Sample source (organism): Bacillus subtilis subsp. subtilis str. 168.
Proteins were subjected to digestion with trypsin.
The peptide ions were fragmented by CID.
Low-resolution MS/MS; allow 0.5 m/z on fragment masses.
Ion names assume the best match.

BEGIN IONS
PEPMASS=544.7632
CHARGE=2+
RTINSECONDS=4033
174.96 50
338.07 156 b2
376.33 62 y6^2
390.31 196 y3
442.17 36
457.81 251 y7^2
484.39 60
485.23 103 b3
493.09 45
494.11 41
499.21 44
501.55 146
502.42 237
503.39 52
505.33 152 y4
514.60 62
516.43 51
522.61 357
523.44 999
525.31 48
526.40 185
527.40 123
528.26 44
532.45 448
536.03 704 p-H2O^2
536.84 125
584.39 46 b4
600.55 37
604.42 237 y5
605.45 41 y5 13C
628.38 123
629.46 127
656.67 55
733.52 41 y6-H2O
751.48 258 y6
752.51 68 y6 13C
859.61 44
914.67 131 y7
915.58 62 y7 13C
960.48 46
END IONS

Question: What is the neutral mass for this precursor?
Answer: That works out to 1087.512 Da: (m/z − 1.00728) × 2.

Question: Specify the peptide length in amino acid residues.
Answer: 8 residues long.

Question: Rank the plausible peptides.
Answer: [Carbamyl]-MYFVDRSK (prob. 0.85); or none of these (prob. 0.15)

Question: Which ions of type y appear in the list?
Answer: y3, y4, y5, y6 and y7.

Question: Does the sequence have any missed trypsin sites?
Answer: The peptide has 1, after R6.

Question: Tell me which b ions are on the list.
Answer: b2, b3 and b4.